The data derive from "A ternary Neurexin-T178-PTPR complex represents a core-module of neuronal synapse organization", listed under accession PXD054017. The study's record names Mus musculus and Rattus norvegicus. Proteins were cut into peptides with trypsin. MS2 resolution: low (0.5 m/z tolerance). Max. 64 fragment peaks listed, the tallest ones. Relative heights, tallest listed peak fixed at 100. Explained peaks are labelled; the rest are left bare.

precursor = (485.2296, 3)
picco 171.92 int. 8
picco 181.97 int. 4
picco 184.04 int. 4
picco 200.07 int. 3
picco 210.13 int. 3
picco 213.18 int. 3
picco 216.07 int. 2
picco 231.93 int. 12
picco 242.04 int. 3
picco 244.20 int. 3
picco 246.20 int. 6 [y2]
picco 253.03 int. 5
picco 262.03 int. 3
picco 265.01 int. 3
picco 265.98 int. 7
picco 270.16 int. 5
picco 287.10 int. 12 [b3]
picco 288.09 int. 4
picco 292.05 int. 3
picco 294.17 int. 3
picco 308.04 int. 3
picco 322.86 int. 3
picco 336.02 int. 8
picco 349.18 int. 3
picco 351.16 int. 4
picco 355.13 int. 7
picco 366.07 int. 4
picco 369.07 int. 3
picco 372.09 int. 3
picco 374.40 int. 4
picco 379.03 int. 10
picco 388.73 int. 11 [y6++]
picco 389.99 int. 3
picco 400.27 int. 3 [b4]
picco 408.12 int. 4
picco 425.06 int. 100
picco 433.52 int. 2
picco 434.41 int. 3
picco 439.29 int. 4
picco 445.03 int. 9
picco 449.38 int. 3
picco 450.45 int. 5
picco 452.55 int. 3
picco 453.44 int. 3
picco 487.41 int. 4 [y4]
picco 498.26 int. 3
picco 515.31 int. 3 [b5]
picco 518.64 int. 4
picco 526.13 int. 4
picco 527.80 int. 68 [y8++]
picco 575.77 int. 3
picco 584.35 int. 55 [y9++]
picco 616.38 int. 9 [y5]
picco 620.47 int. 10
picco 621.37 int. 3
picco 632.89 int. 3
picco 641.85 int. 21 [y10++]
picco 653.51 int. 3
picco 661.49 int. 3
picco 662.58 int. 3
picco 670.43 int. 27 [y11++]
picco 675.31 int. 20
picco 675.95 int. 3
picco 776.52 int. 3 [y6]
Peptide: NGDIDYC[Carbamidomethyl]ELKAR - almost certain, 99%
Elemental formula: C60H96N18O22S
Mass error: +0.2 ppm
Share of listed intensity explained: 40%
Bonds covered: 9 of 11
Measured neutral mass: 1452.667 Da